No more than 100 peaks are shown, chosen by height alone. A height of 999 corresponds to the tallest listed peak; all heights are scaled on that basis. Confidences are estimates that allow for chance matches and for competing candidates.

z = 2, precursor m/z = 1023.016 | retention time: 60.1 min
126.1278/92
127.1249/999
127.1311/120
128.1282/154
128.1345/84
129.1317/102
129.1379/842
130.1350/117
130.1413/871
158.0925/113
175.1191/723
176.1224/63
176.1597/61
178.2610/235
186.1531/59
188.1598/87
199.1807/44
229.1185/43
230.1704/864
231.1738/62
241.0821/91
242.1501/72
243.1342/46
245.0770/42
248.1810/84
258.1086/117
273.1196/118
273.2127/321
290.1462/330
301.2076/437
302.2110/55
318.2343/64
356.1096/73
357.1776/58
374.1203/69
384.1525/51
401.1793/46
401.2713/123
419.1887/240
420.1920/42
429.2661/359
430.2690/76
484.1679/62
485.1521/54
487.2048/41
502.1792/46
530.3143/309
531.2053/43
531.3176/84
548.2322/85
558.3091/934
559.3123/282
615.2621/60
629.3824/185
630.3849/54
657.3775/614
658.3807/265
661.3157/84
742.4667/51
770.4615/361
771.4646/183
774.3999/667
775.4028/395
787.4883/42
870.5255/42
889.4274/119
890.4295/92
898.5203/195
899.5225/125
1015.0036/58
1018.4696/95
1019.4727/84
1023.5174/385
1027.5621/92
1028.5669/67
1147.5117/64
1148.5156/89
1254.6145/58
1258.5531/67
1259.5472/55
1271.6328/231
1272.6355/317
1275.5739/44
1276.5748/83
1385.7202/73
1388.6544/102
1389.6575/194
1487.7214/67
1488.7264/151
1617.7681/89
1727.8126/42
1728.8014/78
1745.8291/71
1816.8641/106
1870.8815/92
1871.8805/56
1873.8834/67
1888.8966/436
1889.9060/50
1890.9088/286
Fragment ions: 175.1191 is y1 | 290.1462 is y2 | 419.1887 is y3 | 548.2322 is y4 | 661.3157 is y5 | 774.3999 is y6 | 889.4274 is y7 | 1018.4696 is y8 | 1147.5117 is y9 | 1275.5739 is y10 | 1388.6544 is y11 | 1487.7214 is y12 | 301.2076 is b1 | 429.2661 is b2 | 558.3091 is b3 | 657.3775 is b4 | 770.4615 is b5 | 898.5203 is b6 | 1027.5621 is b7 | 1271.6328 is b9 | 158.0925 is y1-NH3 | 273.1196 is y2-NH3 | 401.1793 is y3-H2O | 531.2053 is y4-NH3 | 1258.5531 is y10-NH3 | 1727.8126 is y14-NH3 | 1254.6145 is b9-NH3 | 273.2127 is a1 | 401.2713 is a2 | 530.3143 is a3 | 629.3824 is a4 | 742.4667 is a5 | 870.5255 is a6 | 229.1185 is internal EV | 242.1501 is internal LQ | 243.1342 is internal IE | 245.0770 is internal ED | 258.1086 is internal QE | 356.1096 is internal EED-H2O | 357.1776 is internal QEV | 374.1203 is internal EED | 487.2048 is internal EEDL | 502.1792 is internal QEED | 230.1704 is intact tag | 126.1278 is reporter | 127.1249 is reporter | 127.1311 is reporter | 128.1282 is reporter | 128.1345 is reporter | 129.1317 is reporter | 129.1379 is reporter | 130.1350 is reporter | 130.1413 is reporter | 176.1224 is y1 M+1 | 231.1738 is intact tag M+1 | 302.2110 is b1 M+1 | 420.1920 is y3 M+1 | 430.2690 is b2 M+1 | 531.3176 is a3 M+1 | 559.3123 is b3 M+1 | 630.3849 is a4 M+1 | 658.3807 is b4 M+1 | 771.4646 is b5 M+1 | 775.4028 is y6 M+1 | 890.4295 is y7 M+1 | 899.5225 is b6 M+1 | 1019.4727 is y8 M+1 | 1028.5669 is b7 M+1 | 1148.5156 is y9 M+1 | 1259.5472 is y10-NH3 M+1 | 1272.6355 is b9 M+1 | 1728.8014 is y14-NH3 M+1
Ranking:
#1 (+229.16)-AQEVLQEEDLIEEDR [very high]
Modifications: a TMT 6/10/11-plex tag on the N-terminus
Formula: C83[13C]4H142N21[15N]O34
Calculated monoisotopic mass: 2044.0163 Da
Bonds covered: 14 of 14
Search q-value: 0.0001
Observed mass: 2044.017 Da
Residues whose order the peaks leave open: none

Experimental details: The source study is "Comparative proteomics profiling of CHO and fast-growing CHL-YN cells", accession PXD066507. Organism: Cricetulus griseus. Recorded for this sample: tmt channels: CHO-K1-IgG cells, CHL-YN-IgG cells, lung tissue (triplicates); fraction: 24. Digestion of the proteins employed trypsin. Setup: Orbitrap Fusion Lumos, HCD.